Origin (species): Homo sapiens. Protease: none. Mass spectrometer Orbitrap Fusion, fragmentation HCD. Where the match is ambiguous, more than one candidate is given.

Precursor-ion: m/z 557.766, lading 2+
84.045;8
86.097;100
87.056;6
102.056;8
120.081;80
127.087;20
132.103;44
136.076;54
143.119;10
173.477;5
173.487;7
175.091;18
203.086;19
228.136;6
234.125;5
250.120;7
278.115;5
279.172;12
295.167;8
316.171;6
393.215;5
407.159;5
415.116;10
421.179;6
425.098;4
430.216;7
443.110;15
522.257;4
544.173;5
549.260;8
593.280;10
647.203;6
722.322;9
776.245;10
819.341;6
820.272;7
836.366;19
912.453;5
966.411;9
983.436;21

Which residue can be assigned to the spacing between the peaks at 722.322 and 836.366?
The peaks are 114.044 apart, matching asparagine (N) with residue mass 114.043.

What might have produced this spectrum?
AMINYENFL
Assignment confidence: firm, 99%

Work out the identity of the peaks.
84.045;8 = imm E-H2O
86.097;100 = imm L/I
87.056;6 = imm N
102.056;8 = imm E
120.081;80 = imm F
127.087;20 = unknown
132.103;44 = y1
136.076;54 = imm Y
143.119;10 = unknown
173.477;5 = unknown
173.487;7 = unknown
175.091;18 = a2
203.086;19 = b2
228.136;6 = internal IN
234.125;5 = unknown
250.120;7 = internal NY-CO
278.115;5 = internal NY
279.172;12 = y2
295.167;8 = unknown
316.171;6 = b3
393.215;5 = y3
407.159;5 = internal NYE
415.116;10 = unknown
421.179;6 = unknown
425.098;4 = unknown
430.216;7 = b4
443.110;15 = unknown
522.257;4 = y4
544.173;5 = unknown
549.260;8 = precursor-NH3^2+
593.280;10 = b5
647.203;6 = unknown
722.322;9 = b6
776.245;10 = unknown
819.341;6 = b7-NH3
820.272;7 = unknown
836.366;19 = b7
912.453;5 = y7
966.411;9 = b8-NH3
983.436;21 = b8